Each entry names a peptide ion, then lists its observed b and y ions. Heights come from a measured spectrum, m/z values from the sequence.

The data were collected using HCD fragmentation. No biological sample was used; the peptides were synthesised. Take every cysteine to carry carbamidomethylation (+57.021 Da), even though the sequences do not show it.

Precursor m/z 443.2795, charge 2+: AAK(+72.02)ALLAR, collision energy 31
{143.081, 18} (b2)
{175.119, 100} (y1)
{246.156, 8} (y2)
{343.198, 26} (b3)
{356.224, 1} (b7 2+)
{359.240, 12} (y3)
{372.242, 20} (y6 2+)
{407.761, 7} (y7 2+)
{414.235, 4} (b4)
{472.324, 25} (y4)
{527.319, 2} (b5)
{543.361, 67} (y5)
{743.477, 33} (y6)
{814.515, 3} (y7)

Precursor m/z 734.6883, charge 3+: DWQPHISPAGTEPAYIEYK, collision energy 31
{147.113, 53} (y1)
{302.114, 48} (b2)
{310.176, 29} (y2)
{393.705, 2} (y6 2+)
{430.172, 7} (b3)
{432.704, 2} (b7 2+)
{439.219, 25} (y3)
{442.232, 57} (y7 2+)
{516.749, 2} (b9 2+)
{527.225, 5} (b4)
{552.303, 19} (y4)
{664.284, 10} (b5)
{708.831, 2} (b13 2+)
{715.366, 24} (y5)
{777.368, 4} (b6)
{786.403, 15} (y6)
{838.420, 1} (y15 2+)
{864.400, 11} (b7)
{882.423, 12} (b16 2+)
{883.456, 100} (y7)
{961.453, 2} (b8)
{1012.499, 6} (y8)
{1028.476, 1} (b18 2+)
{1032.490, 5} (b9)
{1089.511, 7} (b10)
{1113.546, 6} (y9)
{1190.559, 4} (b11)
{1241.605, 1} (y11)
{1319.601, 9} (b12)
{1338.658, 7} (y12)
{1425.690, 7} (y13)

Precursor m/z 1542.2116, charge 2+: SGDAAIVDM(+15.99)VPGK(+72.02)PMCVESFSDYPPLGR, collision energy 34
{175.119, 14} (y1)
{232.140, 10} (y2)
{260.088, 10} (b3)
{331.125, 13} (b4)
{402.162, 72} (b5)
{442.277, 15} (y4)
{515.246, 42} (b6)
{539.330, 100} (y5)
{614.314, 20} (b7)
{702.393, 94} (y6)
{729.341, 24} (b8)
{876.377, 13} (b9)
{904.452, 10} (y8)
{1138.553, 16} (y10)
{1267.595, 15} (y11)

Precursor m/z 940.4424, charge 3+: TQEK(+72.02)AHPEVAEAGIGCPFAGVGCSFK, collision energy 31
{147.113, 31} (y1)
{230.114, 78} (b2)
{294.181, 23} (y2)
{359.156, 24} (b3)
{381.213, 29} (y3)
{384.188, 6} (b6 2+)
{486.734, 12} (y9 2+)
{497.235, 16} (b8 2+)
{546.770, 8} (b9 2+)
{559.272, 17} (b4)
{582.288, 29} (b10 2+)
{598.265, 31} (y5)
{615.276, 5} (y11 2+)
{630.309, 18} (b5)
{646.810, 53} (b11 2+)
{682.328, 40} (b12 2+)
{710.839, 70} (b13 2+)
{728.839, 4} (y14 2+)
{754.355, 42} (y7)
{767.368, 100} (b6)
{767.381, 100} (b14 2+)
{795.892, 10} (b15 2+)
{825.392, 42} (y8)
{864.398, 6} (y17 2+)
{864.421, 12} (b7)
{913.932, 2} (y18 2+)
{993.464, 28} (b8)
{1026.979, 1} (y20 2+)
{1069.514, 4} (y10)
{1092.532, 32} (b9)
{1095.509, 2} (y21 2+)
{1140.042, 1} (b22 2+)
{1163.569, 48} (b10)
{1229.544, 1} (y11)
{1292.612, 43} (b11)
{1359.636, 1} (y25 2+)
{1363.649, 35} (b12)
{1420.670, 78} (b13)
{1533.754, 15} (b14)
{1590.776, 24} (b15)

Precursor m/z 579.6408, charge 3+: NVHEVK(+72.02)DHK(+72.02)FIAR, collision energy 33
{175.119, 78} (y1)
{214.119, 12} (b2)
{246.156, 18} (y2)
{351.178, 22} (b3)
{359.240, 17} (y3)
{422.245, 34} (y6 2+)
{480.220, 41} (b4)
{506.309, 70} (y4)
{579.289, 97} (b5)
{579.817, 30} (y8 2+)
{629.351, 43} (y9 2+)
{693.872, 49} (y10 2+)
{706.425, 58} (y5)
{762.402, 100} (y11 2+)
{843.484, 30} (y6)
{894.432, 6} (b7)
{958.510, 46} (y7)
{1158.627, 28} (y8)
{1257.695, 30} (y9)
{1386.738, 11} (y10)

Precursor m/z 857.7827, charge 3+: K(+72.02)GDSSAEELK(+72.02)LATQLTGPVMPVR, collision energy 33
{175.119, 21} (y1)
{258.145, 8} (b2)
{274.122, 5} (b5 2+)
{349.705, 5} (y6 2+)
{371.240, 46} (y3)
{373.172, 15} (b3)
{460.204, 7} (b4)
{502.281, 20} (y4)
{547.236, 2} (b5)
{595.283, 22} (b10 2+)
{601.349, 5} (y5)
{618.273, 5} (b6)
{651.825, 7} (b11 2+)
{698.402, 43} (y6)
{737.867, 3} (b13 2+)
{747.316, 9} (b7)
{755.423, 87} (y7)
{856.471, 100} (y8)
{876.358, 17} (b8)
{969.555, 47} (y9)
{989.442, 33} (b9)
{1035.534, 13} (b19 2+)
{1097.614, 22} (y10)
{1189.558, 26} (b10)
{1198.661, 30} (y11)
{1269.698, 23} (y12)
{1302.642, 7} (b11)
{1373.679, 4} (b12)
{1382.782, 9} (y13)

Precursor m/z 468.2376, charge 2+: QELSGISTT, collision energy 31
{120.066, 100} (y1)
{221.113, 35} (y2)
{258.108, 38} (b2)
{371.193, 29} (b3)
{458.225, 6} (b4)
{515.246, 42} (b5)
{628.330, 74} (b6)
{678.367, 1} (y7)
{715.362, 8} (b7)
{807.409, 1} (y8)
{816.410, 11} (b8)